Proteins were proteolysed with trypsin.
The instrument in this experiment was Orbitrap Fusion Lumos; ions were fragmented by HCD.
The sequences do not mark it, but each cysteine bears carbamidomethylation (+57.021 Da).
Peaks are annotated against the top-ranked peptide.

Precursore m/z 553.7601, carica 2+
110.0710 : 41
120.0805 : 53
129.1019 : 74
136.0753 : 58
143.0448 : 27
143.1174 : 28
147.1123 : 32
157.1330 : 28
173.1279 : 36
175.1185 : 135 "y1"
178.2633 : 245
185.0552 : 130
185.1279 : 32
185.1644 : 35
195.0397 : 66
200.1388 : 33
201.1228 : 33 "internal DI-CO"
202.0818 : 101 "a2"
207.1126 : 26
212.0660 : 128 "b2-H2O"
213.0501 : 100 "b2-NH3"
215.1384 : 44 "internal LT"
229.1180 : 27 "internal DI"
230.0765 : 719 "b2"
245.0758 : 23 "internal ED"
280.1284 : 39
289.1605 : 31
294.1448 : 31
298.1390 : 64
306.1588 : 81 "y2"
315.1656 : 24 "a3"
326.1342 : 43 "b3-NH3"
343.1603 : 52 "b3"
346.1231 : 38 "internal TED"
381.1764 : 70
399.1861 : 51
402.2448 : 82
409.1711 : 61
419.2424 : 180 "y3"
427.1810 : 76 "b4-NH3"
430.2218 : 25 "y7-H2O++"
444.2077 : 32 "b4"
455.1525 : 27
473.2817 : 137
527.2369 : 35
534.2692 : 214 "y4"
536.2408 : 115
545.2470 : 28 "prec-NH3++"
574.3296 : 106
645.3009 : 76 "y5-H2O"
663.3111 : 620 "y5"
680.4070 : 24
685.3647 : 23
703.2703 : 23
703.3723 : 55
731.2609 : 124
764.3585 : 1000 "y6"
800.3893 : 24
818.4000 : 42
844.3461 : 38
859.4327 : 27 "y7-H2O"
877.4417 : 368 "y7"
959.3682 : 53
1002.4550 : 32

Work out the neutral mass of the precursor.
Neutral mass = 2 × (m/z − 1.00728) = 1105.506 Da.

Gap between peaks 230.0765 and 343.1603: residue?
Taking the difference yields 113.0838, in agreement with leucine or isoleucine (L/I), residue mass 113.0841.

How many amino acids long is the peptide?
Its length is 9 residues.

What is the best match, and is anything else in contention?
DNLTEDIMR
Confidence in the match: 99%
Probably co-isolated: DDHSFELDETALNR, 3+, precursor 554.58. Ions: y2 289.1605, y3 402.2448, b4 455.1525, y4 473.2817, y5 574.3296, y6 703.3723, b6 731.2609, y7 818.4000, b7 844.3461, b8 959.3682